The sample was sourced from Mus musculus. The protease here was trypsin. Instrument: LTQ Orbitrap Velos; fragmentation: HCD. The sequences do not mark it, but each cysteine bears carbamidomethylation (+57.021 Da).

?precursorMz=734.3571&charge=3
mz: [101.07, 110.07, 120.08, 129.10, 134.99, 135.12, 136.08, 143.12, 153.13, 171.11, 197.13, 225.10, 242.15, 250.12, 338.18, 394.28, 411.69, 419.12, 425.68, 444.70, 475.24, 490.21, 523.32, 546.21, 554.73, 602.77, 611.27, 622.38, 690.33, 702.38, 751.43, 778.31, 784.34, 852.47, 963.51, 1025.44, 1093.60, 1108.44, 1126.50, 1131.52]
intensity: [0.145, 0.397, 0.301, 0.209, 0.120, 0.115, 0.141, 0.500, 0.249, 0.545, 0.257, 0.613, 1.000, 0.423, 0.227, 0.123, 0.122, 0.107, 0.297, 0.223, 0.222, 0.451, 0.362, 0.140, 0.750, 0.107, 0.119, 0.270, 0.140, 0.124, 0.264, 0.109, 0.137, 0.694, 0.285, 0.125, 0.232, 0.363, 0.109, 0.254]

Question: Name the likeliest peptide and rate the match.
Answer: SHIHSQCEELQTEVEQLK[Label:13C(6)] - 0.99

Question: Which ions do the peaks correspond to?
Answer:
int LQ: 242.15
b9^2: 554.73
y7: 852.47
b2: 225.10
b8^2: 490.21
imm H: 110.07
b9: 1108.44
y4: 523.32
b7^2: 425.68
y8-NH3: 963.51
y5: 622.38
y6: 751.43
y1: 153.13
y9: 1093.60
b3: 338.18
b4: 475.24
imm Q: 101.07
b6: 690.33
b9-NH3^2: 546.21
y3: 394.28
b10^2: 611.27
y1-H2O: 135.12
int CEE: 419.12
b10-NH3^2: 602.77

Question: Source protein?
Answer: MORC family CW-type zinc finger protein 3 (Morc3, F7BJB9), residues 848 to 865.

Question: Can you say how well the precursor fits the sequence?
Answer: Theoretical m/z = 734.3581, thus error = -1.4 ppm.

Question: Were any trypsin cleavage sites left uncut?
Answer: Missed sites: 0.

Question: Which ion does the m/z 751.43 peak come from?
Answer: For m/z 751.43, the assignment is y6: the last 6 residues (EVEQLK), charge 1+.